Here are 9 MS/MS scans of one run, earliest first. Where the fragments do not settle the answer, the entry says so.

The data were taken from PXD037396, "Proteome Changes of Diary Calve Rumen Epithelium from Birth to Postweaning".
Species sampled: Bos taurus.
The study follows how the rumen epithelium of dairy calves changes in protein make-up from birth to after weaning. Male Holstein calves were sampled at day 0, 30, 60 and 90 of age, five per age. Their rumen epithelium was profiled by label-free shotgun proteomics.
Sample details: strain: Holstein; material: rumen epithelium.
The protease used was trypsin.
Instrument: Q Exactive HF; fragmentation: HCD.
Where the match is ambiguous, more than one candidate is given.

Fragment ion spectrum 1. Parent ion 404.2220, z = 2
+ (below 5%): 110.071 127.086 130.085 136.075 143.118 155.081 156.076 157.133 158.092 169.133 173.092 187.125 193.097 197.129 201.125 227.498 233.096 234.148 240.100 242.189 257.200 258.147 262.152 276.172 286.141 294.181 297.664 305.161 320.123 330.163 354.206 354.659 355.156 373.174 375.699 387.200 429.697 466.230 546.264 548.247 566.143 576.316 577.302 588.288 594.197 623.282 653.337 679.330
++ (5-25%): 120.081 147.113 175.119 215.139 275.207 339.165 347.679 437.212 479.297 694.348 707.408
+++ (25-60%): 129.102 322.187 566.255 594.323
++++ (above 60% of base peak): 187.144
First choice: no peptide assigned
Neutral mass: 806.429 Da

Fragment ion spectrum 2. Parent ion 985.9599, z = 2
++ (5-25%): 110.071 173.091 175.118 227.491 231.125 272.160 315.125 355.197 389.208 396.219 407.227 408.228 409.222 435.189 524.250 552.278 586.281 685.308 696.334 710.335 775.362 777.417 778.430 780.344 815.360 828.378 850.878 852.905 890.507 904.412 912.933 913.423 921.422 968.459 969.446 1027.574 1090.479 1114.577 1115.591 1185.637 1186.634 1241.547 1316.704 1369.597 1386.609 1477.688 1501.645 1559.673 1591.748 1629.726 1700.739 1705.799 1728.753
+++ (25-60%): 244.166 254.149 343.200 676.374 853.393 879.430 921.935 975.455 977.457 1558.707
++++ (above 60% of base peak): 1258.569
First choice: unidentified
Neutral mass: 1969.905 Da

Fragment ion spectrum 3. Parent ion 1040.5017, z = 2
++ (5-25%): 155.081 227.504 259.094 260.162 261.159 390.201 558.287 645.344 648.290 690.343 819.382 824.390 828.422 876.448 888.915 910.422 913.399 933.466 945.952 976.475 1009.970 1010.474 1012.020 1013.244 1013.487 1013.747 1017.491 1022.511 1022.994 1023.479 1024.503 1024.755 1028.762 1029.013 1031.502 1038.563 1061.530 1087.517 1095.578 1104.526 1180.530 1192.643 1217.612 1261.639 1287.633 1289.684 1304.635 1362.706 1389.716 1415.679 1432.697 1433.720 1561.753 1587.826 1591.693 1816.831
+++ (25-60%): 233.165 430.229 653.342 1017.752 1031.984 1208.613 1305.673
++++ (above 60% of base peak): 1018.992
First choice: FLEEEQSLQR[+0.9840]EREEEK (confidence 0.90)
Elemental formula: C87H138N24O35; Cleavages seen: 10 of 15; From protein: Trichohyalin (TCHH, A0A3Q1LZM5); Taxon: Bos taurus; Neutral mass: 2078.989 Da; Order not fixed by the main ion series: F1-L2, R12-K16
Peak assignments: 690.34 [y5]; 819.38 [y6]; 1217.61 [y9]; 1304.64 [y10]; 1432.70 [y11]; 1561.75 [y12]; 910.42 [y14++]; 261.16 [b2]; 390.20 [b3]; 648.29 [b5]; 976.48 [b8]; 1104.53 [b9]; 1087.52 [y8-NH3]; 1287.63 [y10-NH3]; 1415.68 [y11-NH3]; 233.17 [a2]; 1031.50 [parent-H2O++]; 1031.98 [parent-NH3++]

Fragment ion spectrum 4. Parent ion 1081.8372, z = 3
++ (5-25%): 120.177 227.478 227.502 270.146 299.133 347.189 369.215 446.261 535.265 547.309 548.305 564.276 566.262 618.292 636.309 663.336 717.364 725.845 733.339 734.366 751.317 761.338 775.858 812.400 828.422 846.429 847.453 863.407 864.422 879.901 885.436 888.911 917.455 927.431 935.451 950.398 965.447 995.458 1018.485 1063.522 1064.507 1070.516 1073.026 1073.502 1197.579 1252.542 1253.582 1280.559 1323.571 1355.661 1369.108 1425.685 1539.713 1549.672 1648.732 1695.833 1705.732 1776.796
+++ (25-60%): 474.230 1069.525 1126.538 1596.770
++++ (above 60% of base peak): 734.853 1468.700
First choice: GPSGPP[+15.9949]GP[+15.9949]DGNKGEP[+15.9949]GVVGAP[+15.9949]GTAGPSGPSGLP[+15.9949]GER (confidence 0.25) / GPSGP[+15.9949]P[+15.9949]GPDGNKGEP[+15.9949]GVVGAP[+15.9949]GTAGPSGPSGLP[+15.9949]GER (confidence 0.10)
The peaks do not settle the modification site.
Neutral mass: 3242.490 Da
Peak assignments (best match): 474.23 [y4]; 828.42 [y8]; 885.44 [y9]; 1069.53 [y11]; 535.27 [y11++]; 1126.54 [y12]; 1197.58 [y13]; 1355.66 [y15]; 1468.70 [y16]; 734.85 [y16++]; 1539.71 [y17]; 1596.77 [y18]; 1695.83 [y19]; 299.13 [b4]; 566.26 [b7]; 725.85 [y16-H2O++]; 917.46 [y21-H2O++]; 879.90 [b20-NH3++]; 270.15 [internal P[+15.9949]GV]; 369.22 [internal P[+15.9949]GVV]

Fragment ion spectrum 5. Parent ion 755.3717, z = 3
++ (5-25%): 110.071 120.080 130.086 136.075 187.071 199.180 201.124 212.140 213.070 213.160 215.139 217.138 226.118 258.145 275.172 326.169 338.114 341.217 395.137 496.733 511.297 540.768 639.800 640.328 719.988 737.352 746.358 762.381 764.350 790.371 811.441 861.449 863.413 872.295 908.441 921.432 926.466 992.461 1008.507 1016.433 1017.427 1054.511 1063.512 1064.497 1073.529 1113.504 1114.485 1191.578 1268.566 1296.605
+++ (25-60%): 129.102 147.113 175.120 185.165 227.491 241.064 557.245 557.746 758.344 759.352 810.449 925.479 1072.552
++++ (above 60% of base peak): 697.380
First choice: KKEEGYGEAAQFDGLEHQVK isolated at M+1 (confidence 0.99)
Elemental formula: C99H151N27O34; Cleavages seen: 10 of 19; From protein: protein-arginine deiminase (PADI1, A0AAA9S4I8); Taxon: Bos taurus; Neutral mass: 2263.093 Da (M+1 peak); Order not fixed by the main ion series: G5-E8, G14-E16, H17-V19
Peak assignments: 147.11 [y1]; 511.30 [y4]; 810.45 [y7]; 925.48 [y8]; 1072.55 [y9]; 129.10 [b2++]; 258.15 [b4++]; 921.43 [b8]; 992.46 [b9]; 496.73 [b9++]; 1063.51 [b10]; 1191.58 [b11]; 130.09 [y1-NH3]; 908.44 [y8-NH3]; 1054.51 [y9-H2O]; 110.07 [Imm-H]; 120.08 [Imm-F]; 136.08 [Imm-Y]

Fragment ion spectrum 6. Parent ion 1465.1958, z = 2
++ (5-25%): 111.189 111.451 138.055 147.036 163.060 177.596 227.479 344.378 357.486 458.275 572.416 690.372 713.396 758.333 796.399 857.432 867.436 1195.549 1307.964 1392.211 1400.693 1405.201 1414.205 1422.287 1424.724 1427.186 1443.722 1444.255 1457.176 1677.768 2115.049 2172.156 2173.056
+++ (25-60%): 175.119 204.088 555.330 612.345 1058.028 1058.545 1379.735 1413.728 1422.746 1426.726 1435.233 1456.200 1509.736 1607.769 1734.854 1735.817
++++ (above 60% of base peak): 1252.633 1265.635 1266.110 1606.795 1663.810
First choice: GPTGSP[+15.9949]GTSGP[+15.9949]PGLAGPP[+15.9949]GSP[+15.9949]GPQGSTGPP[+15.9949]GIR (confidence 0.30) / GP[+15.9949]TGSPGTSGPP[+15.9949]GLAGPP[+15.9949]GSP[+15.9949]GPQGSTGPP[+15.9949]GIR (confidence 0.10)
The peaks do not settle the modification site.
Neutral mass: 2928.377 Da
Peak assignments (best match): 175.12 [y1]; 458.28 [y4]; 555.33 [y5]; 612.35 [y6]; 713.40 [y7]; 1252.63 [y13]; 1509.74 [y16]; 1606.80 [y17]; 1663.81 [y18]; 1734.85 [y19]; 2115.05 [y23]; 1058.03 [y23++]; 1265.64 [y28++]; 758.33 [b9]; 1195.55 [b14]; 1677.77 [b20]; 1456.20 [parent-H2O++]

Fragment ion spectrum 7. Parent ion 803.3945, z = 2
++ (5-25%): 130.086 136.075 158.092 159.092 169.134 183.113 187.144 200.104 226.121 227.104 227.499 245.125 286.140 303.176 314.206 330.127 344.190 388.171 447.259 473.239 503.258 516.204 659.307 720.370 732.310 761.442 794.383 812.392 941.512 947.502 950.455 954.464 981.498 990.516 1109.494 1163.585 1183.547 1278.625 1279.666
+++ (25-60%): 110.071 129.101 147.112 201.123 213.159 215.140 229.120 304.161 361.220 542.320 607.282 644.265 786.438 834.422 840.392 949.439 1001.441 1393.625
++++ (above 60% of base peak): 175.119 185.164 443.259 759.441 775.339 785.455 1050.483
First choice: IVDDLTN[+0.9840]NLC[+57.0215]NSVK (confidence 0.80) / IVDDLTNN[+0.9840]LC[+57.0215]NSVK (confidence 0.15)
The peaks do not settle the modification site.
From protein: Collagen alpha-1(XII) chain (COL12A1, F1N401); Taxon: Bos taurus; Neutral mass: 1604.774 Da
Peak assignments (best match): 147.11 [y1]; 447.26 [y4]; 607.28 [y5]; 720.37 [y6]; 834.42 [y7]; 949.44 [y8]; 1050.48 [y9]; 1163.59 [y10]; 1278.63 [y11]; 1393.63 [y12]; 213.16 [b2]; 129.10 [y1-H2O]; 130.09 [y1-NH3]; 981.50 [b9-H2O]; 185.16 [a2]; 794.38 [parent-H2O++]; 330.13 [internal VDD]

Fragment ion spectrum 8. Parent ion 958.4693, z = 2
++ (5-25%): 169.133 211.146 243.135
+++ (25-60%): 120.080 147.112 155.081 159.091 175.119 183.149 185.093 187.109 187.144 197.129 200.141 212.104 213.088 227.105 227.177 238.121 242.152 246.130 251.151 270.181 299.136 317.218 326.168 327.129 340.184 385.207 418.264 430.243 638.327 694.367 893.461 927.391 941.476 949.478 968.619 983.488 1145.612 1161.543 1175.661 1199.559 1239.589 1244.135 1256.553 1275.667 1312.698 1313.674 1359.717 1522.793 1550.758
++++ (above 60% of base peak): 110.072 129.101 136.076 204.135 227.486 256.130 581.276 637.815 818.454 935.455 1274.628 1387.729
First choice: C[+57.0215]INSEHSVDTLLETLGK (confidence 0.99)
Elemental formula: C80H134N22O30S; Cleavages seen: 8 of 16; From protein: Copper transport protein ATOX1 (ATOX1, Q3T0E0); Taxon: Bos taurus; Neutral mass: 1914.924 Da; Order not fixed by the main ion series: C1-E5, S7-V8, D9-L11, L12-E13
Peak assignments: 147.11 [y1]; 204.14 [y2]; 317.22 [y3]; 418.26 [y4]; 1175.66 [y11]; 1312.70 [y12]; 927.39 [b8]; 1256.55 [b11]; 129.10 [y1-H2O]; 187.11 [y2-NH3]; 246.13 [a2]; 949.48 [parent-H2O++]; 110.07 [Imm-H]

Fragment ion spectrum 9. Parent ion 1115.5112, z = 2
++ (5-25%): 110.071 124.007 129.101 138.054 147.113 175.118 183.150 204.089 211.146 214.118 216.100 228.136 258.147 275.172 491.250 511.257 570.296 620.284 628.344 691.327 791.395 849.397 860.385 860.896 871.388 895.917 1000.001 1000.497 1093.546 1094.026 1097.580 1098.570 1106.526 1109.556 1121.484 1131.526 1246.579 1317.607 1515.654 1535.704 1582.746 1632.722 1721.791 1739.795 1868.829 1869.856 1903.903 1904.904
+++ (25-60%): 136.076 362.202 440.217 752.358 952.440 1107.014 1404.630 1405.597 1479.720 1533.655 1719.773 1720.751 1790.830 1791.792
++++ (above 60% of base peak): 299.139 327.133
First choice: YYLASVESADFISAAEESQK plus a sodium ion in place of a proton (+21.982 Da), site not determined (confidence 0.90)
From protein: LOC511106 protein (LOC511106, A8E4Q3); Taxon: Bos taurus; Neutral mass: 2229.008 Da
Peak assignments: 147.11 [y1]; 275.17 [y2]; 362.20 [y3]; 491.25 [y4]; 620.28 [y5]; 691.33 [y6]; 849.40 [y8]; 1109.56 [y10]; 1246.58 [y11]; 1317.61 [y12]; 1404.63 [y13]; 1533.66 [y14]; 1632.72 [y15]; 1719.77 [y16]; 860.39 [y16++]; 1790.83 [y17]; 895.92 [y17++]; 1903.90 [y18]; 952.44 [y18++]; 327.13 [b2]; 440.22 [b3]; 511.26 [b4]; 1121.48 [b10]; 1739.80 [b16]; 1868.83 [b17]; 129.10 [y1-H2O]; 258.15 [y2-NH3]; 1515.65 [y14-H2O]; 1721.79 [b16-H2O]; 299.14 [a2]; 1106.53 [parent-H2O++]; 1107.01 [parent-NH3++]; 216.10 [internal SQ]; 136.08 [Imm-Y]; 1904.90 [y18 isotope]